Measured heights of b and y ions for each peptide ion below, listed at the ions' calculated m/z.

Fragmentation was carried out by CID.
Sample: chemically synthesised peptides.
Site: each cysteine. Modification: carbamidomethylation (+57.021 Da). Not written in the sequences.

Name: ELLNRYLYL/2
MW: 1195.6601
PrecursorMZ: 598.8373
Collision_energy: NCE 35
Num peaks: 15
243.134 4 b2
295.165 63 y2
356.218 2 b3
408.249 4 y3
451.758 7 b7++
477.774 5 y7++
533.290 100 b8++
571.313 5 y4
626.362 6 b5
727.414 4 y5
789.425 11 b6
841.457 11 y6
902.509 78 b7
954.541 12 y7
1065.573 12 b8

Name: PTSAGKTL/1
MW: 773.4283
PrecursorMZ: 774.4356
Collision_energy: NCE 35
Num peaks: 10
286.140 2 b3
357.177 6 b4
361.245 9 y3
414.198 5 b5
418.266 7 y4
489.303 7 y5
542.293 100 b6
576.335 15 y6
643.341 30 b7
677.383 3 y7

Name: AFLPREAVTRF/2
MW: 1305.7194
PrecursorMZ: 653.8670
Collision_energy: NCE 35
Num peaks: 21
219.113 24 b2
322.187 3 y2
332.197 5 b3
357.700 3 b6++
423.235 6 y3
429.250 2 b4
439.746 1 y7++
488.272 44 y8++
493.277 1 b9++
522.303 9 y4
544.814 10 y9++
571.327 100 b10++
585.351 10 b5
593.341 34 y5
618.348 7 y10++
714.393 19 b6
722.383 22 y6
785.430 10 b7
884.499 30 b8
975.537 4 y8
985.547 17 b9

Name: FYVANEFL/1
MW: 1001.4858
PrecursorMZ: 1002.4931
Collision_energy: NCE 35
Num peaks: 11
311.139 3 b2
408.213 5 y3
410.207 7 b3
481.245 7 b4
522.256 10 y4
593.293 25 y5
595.287 15 b5
692.361 32 y6
724.330 90 b6
855.425 5 y7
871.398 100 b7

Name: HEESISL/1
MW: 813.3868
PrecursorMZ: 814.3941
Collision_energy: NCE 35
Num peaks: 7
267.109 16 b2
396.151 19 b3
483.183 19 b4
548.293 5 y5
596.267 100 b5
677.335 4 y6
683.299 56 b6

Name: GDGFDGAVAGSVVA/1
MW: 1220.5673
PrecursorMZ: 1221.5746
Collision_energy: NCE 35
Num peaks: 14
492.173 3 b5
503.282 5 y6
602.351 9 y7
673.388 7 y8
719.299 16 b8
730.409 7 y9
790.337 20 b9
845.436 5 y10
847.358 8 b10
934.390 22 b11
1033.458 86 b12
1049.526 4 y12
1132.527 100 b13
1164.553 1 y13

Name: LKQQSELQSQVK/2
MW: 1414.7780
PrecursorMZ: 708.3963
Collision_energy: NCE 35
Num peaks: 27
242.186 21 b2
246.181 4 y2
357.693 3 b6++
370.245 21 b3
374.240 6 y3
459.748 1 y8++
461.272 50 y4
478.264 4 b8++
498.303 7 b4
521.780 7 b9++
585.336 11 b5
585.809 6 b10++
587.807 17 y10++
589.330 33 y5
635.344 11 b11++
651.854 56 y11++
702.414 37 y6
714.378 7 b6
827.462 19 b7
831.457 31 y7
918.489 84 y8
955.521 30 b8
1042.553 9 b9
1046.548 76 y9
1170.611 16 b10
1174.606 100 y10
1269.680 20 b11

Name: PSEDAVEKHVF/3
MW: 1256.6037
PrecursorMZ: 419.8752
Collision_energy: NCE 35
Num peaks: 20
166.086 32 y1
185.092 6 b2
265.155 22 y2
314.135 3 b3
330.179 4 y5++
379.713 7 y6++
402.214 9 y3
429.162 22 b4
472.745 5 y8++
497.235 43 b9++
500.199 25 b5
530.309 9 y4
537.267 25 y9++
546.770 100 b10++
580.783 53 y10++
599.267 6 b6
659.351 21 y5
728.310 2 b7
758.420 1 y6
856.405 3 b8